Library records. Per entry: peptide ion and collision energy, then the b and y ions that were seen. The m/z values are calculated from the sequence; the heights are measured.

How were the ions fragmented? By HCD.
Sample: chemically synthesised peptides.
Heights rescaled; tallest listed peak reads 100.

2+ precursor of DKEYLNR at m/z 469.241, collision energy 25
244.13 12 b2
289.16 13 y2
373.17 16 b3
402.25 13 y3
411.73 43 y6(2+)
565.31 60 y4
694.35 100 y5

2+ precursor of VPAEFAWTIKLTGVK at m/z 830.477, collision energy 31
147.11 18 y1
197.13 19 b2
246.18 3 y2
268.17 14 b3
303.20 10 y3
397.21 29 b4
404.25 13 y4
517.33 10 y5
544.28 11 b5
615.31 15 b6
632.38 5 y11(2+)
645.43 15 y6
696.90 12 y12(2+)
732.42 11 y13(2+)
758.51 14 y7
780.94 100 y14(2+)
801.39 5 b7
859.56 33 y8
902.44 3 b8
1015.52 2 b9
1045.64 41 y9
1116.68 36 y10
1256.70 3 b11
1263.75 21 y11
1392.79 10 y12
1414.77 2 b13
1463.83 13 y13

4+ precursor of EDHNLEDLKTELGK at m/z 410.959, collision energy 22
147.11 8 y1
159.11 1 y3(2+)
204.13 9 y2
245.08 2 b2
274.16 1 y5(2+)
301.84 1 y8(3+)
305.14 1 b5(2+)
317.22 9 y3
338.21 9 y6(2+)
382.14 1 b3
382.55 4 y10(3+)
394.75 44 y7(2+)
427.17 2 b7(2+)
446.26 2 y4
452.26 100 y8(2+)
466.25 4 y12(3+)
496.18 4 b4
504.59 8 y13(3+)
516.78 26 y9(2+)
547.31 17 y5
573.32 3 y10(2+)
609.26 6 b5
630.35 1 y11(2+)
675.40 8 y6

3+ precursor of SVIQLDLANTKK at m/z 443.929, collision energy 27
147.11 22 y1
187.11 52 b2
275.21 5 y2
337.71 7 y6(2+)
376.26 4 y3
395.23 6 y7(2+)
428.25 5 b4
451.77 28 y8(2+)
490.30 19 y4
515.80 35 y9(2+)
561.34 26 y5
572.34 100 y10(2+)
656.36 3 b6
674.42 23 y6
789.45 44 y7
902.53 94 y8
1030.59 9 y9

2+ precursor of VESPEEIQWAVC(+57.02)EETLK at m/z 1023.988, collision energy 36
147.11 23 y1
229.12 62 b2
260.20 16 y2
316.15 20 b3
361.24 42 y3
490.29 26 y4
542.25 5 b5
619.33 32 y5
671.29 16 b6
779.36 100 y6
784.37 5 b7
878.43 64 y7
912.43 4 b8
949.47 100 y8
1135.55 81 y9
1263.60 37 y10
1376.69 17 y11
1505.73 6 y12

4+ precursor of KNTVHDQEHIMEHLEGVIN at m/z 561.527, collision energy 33
133.06 100 y1
243.15 2 b2
246.14 8 y2
344.19 2 b3
443.26 1 b4
474.23 3 y12(3+)
533.92 21 b13(3+)
545.26 5 b9(2+)
571.61 13 b14(3+)
580.32 2 b5
601.80 4 b10(2+)
614.62 19 b15(3+)
633.63 59 b16(3+)
633.97 54 y16(3+)
666.65 3 b17(3+)
667.32 3 b11(2+)
695.35 3 b6
731.84 14 b12(2+)
800.37 25 b13(2+)
856.91 8 b14(2+)
921.43 3 b15(2+)
949.94 13 b16(2+)
950.45 12 y16(2+)
999.48 5 b17(2+)

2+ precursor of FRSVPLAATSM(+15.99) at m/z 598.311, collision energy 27
166.05 71 y1
253.09 100 y2
294.17 1 b5(2+)
304.18 2 b2
350.71 1 b6(2+)
354.13 40 y3
386.23 9 b7(2+)
391.21 3 b3
421.75 15 b8(2+)
425.17 16 y4
472.27 9 b9(2+)
490.28 42 b4
496.21 9 y5
515.79 1 b10(2+)
587.33 2 b5
609.29 1 y6
700.41 24 b6
706.34 20 y7
771.45 47 b7
805.41 1 y8
842.49 58 b8
943.54 46 b9
1030.57 25 b10

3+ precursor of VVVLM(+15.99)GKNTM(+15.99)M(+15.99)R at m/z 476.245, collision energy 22
175.12 1 y1
199.14 20 b2
298.21 3 b3
322.15 1 y2
411.30 1 b4
435.20 2 y7(2+)
469.19 1 y3
508.72 8 y8(2+)
558.33 1 b5
565.26 19 y9(2+)
570.24 1 y4
614.80 100 y10(2+)
664.33 16 y11(2+)
684.28 1 y5
869.40 1 y7

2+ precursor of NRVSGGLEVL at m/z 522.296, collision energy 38
132.10 12 y1
231.17 10 y2
271.15 4 b2
286.15 1 b6(2+)
342.69 1 b7(2+)
370.22 2 b3
457.25 2 b4
514.27 2 b5
571.29 29 b6
684.38 33 b7
813.42 100 b8
912.49 4 b9

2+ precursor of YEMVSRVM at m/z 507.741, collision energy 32
150.06 3 y1
249.13 2 y2
293.11 41 b2
296.17 1 y5(2+)
361.69 1 y6(2+)
383.68 1 b6(2+)
405.23 3 y3
424.15 4 b3
492.26 32 y4
591.33 38 y5
722.37 100 y6
766.36 2 b6
851.41 25 y7
865.42 1 b7

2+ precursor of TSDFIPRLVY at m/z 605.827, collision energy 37
182.08 8 y1
189.09 18 b2
281.15 1 y2
304.11 45 b3
324.20 1 y5(2+)
394.23 1 y3
409.21 1 b7(2+)
451.18 7 b4
550.33 4 y4
564.27 1 b5
647.39 100 y5
760.47 19 y6
817.42 3 b7
907.54 24 y7
930.50 2 b8
1022.57 21 y8
1029.57 1 b9
1109.60 5 y9

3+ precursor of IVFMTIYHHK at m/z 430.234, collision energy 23
147.11 6 y1
213.16 21 b2
284.17 5 y2
399.72 8 y6(2+)
421.23 11 y3
465.24 11 y7(2+)
538.77 100 y8(2+)
584.29 8 y4
588.31 35 y9(2+)
697.38 4 y5
798.43 17 y6
929.47 5 y7